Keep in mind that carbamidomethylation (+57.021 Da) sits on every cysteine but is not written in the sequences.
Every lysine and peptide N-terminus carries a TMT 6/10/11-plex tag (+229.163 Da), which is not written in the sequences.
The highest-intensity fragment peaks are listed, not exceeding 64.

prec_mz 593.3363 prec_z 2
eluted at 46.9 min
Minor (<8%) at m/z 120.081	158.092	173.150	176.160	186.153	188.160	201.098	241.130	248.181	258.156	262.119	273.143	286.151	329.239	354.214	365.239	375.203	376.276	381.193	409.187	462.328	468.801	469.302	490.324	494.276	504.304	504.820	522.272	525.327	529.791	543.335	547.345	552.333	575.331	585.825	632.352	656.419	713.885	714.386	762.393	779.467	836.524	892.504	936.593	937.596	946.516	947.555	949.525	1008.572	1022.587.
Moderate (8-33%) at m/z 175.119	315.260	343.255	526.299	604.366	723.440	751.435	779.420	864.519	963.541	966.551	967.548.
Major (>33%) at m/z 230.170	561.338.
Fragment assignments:
175.119: y1 +R
343.255: b1 +I
490.324: b2 +F
547.345: b3 +G
604.366: b4 +G
751.435: b5 +F
864.519: b6 +L
158.092: y1-NH3
258.156: y2-CH4SO
575.331: y5-CH4SO
632.352: y6-CH4SO
779.420: y7-CH4SO
947.555: b7-CH4SO
315.260: a1
462.328: a2
723.440: a5
836.524: a6
561.338: precursor-CH4SO 2+
262.119: int. FGG
375.203: int. GGFL
409.187: int. FGGF
120.081: imm. F
230.170: whole tag
Proposed sequence: IFGGFLM[+15.9949]R - firm
Mods: oxidation on M7; Chemical formula: C53[13C]4H89N12[15N]O12S; Theoretical neutral mass: 1184.6579 Da; Matched intensity: 70%; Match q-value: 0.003; Protein match: Acyl-CoA thioesterase 9 (Acot9, F7ETS0); Residues: 316-323; Organism: Rattus norvegicus; Observed mass: 1184.658 Da

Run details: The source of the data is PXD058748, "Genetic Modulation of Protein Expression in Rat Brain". organism=Rattus norvegicus. The sample: material: whole brain. The protease used was trypsin. The fragmentation method was HCD, and the measurements were made on Orbitrap Fusion.